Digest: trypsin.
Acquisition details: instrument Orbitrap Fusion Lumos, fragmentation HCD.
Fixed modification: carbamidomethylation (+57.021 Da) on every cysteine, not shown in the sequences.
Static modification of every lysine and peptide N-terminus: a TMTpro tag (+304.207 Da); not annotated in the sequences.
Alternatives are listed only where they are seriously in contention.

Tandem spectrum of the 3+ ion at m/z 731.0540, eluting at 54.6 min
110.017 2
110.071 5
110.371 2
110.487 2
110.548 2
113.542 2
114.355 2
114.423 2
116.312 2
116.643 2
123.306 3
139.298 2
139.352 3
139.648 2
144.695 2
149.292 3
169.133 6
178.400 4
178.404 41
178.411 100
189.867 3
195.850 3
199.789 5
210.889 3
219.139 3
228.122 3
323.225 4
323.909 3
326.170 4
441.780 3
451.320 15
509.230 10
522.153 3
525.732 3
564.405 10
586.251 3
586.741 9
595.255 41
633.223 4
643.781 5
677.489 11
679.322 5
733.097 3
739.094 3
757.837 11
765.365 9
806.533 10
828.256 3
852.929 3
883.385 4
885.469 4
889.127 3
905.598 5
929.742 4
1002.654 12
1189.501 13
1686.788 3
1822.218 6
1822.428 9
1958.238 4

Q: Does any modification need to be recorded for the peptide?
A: No, nothing to report.

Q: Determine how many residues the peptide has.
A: 13 residues long.

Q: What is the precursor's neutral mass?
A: Multiplying (m/z − 1.00728) by 3 gives a neutral mass of 2190.140 Da.

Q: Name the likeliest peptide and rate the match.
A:
1) CWNHDGDPVELLK: very high

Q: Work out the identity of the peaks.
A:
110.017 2 unassigned
110.071 5 immonium H
110.371 2 unassigned
110.487 2 unassigned
110.548 2 unassigned
113.542 2 unassigned
114.355 2 unassigned
114.423 2 unassigned
116.312 2 unassigned
116.643 2 unassigned
123.306 3 unassigned
139.298 2 unassigned
139.352 3 unassigned
139.648 2 unassigned
144.695 2 unassigned
149.292 3 unassigned
169.133 6 unassigned
178.400 4 unassigned
178.404 41 unassigned
178.411 100 unassigned
189.867 3 unassigned
195.850 3 unassigned
199.789 5 unassigned
210.889 3 unassigned
219.139 3 unassigned
228.122 3 unassigned
323.225 4 unassigned
323.909 3 unassigned
326.170 4 int. PVE
441.780 3 unassigned
451.320 15 y1+
509.230 10 b5++
522.153 3 unassigned
525.732 3 unassigned
564.405 10 y2+
586.251 3 b7-H2O++
586.741 9 b7-NH3++
595.255 41 b7++
633.223 4 unassigned
643.781 5 b8++
677.489 11 y3+
679.322 5 unassigned
733.097 3 unassigned
739.094 3 unassigned
757.837 11 b10++
765.365 9 b3+
806.533 10 y4+
828.256 3 unassigned
852.929 3 unassigned
883.385 4 unassigned
885.469 4 unassigned
889.127 3 unassigned
905.598 5 y5+
929.742 4 unassigned
1002.654 12 y6+
1189.501 13 b7+
1686.788 3 unassigned
1822.218 6 unassigned
1822.428 9 unassigned
1958.238 4 unassigned

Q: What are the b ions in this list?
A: b3, b5, b7, b8 and b10.

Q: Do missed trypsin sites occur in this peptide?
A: The peptide contains none.